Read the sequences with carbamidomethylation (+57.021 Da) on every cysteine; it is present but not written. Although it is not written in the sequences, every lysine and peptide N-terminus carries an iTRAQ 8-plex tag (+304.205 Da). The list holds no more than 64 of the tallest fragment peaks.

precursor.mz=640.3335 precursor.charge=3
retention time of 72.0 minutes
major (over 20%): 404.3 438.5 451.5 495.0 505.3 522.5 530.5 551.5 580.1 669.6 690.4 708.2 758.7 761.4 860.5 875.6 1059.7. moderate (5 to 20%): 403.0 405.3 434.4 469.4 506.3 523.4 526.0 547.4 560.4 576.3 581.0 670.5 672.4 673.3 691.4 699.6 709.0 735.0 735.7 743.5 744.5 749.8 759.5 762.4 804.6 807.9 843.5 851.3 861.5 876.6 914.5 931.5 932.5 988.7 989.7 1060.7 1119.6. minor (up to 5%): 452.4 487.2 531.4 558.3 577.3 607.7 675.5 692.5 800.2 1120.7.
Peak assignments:
m/z 403.0: b4++
m/z 404.3: y3
m/z 405.3: y3 isotope
m/z 434.4: b1
m/z 438.5: b5++
m/z 487.2: y4-H2O
m/z 495.0: b6++
m/z 505.3: y4
m/z 506.3: y4 isotope
m/z 530.5: b7++
m/z 547.4: b2
m/z 576.3: y5
m/z 577.3: y5 isotope
m/z 580.1: b8++
m/z 672.4: b10++ or y6-H2O
m/z 673.3: y6-NH3
m/z 675.5: b3
m/z 690.4: y6
m/z 691.4: y6 isotope
m/z 708.2: b11++
m/z 758.7: b12++
m/z 761.4: y7
m/z 762.4: y7 isotope
m/z 800.2: b13-H2O++
m/z 804.6: b4
m/z 843.5: y8-NH3
m/z 860.5: y8
m/z 861.5: y8 isotope
m/z 875.6: b5
m/z 876.6: b5 isotope
m/z 914.5: y9-NH3
m/z 931.5: y9
m/z 932.5: y9 isotope
m/z 988.7: b6
m/z 989.7: b6 isotope
m/z 1059.7: b7
m/z 1060.7: b7 isotope
Best match: EIQEAIAVANATTM(+15.99)H
Assignment confidence: 99%
PTMs: oxidation on M14
Precursor error: +0.7 ppm
Backbone bonds with an ion: 12 of 14
Source protein: Glutamine-rich 1 (Qrich1, A0A8I6AW46)
Neutral mass: 1917.979 Da
Order taken from the database: T13-H15

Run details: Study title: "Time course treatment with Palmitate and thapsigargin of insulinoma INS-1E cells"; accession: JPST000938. Source species: Rattus rattus. The protease here was trypsin. Fragmentation by CID; spectra measured on LTQ Orbitrap Velos. Fragment tolerance: 0.5 m/z.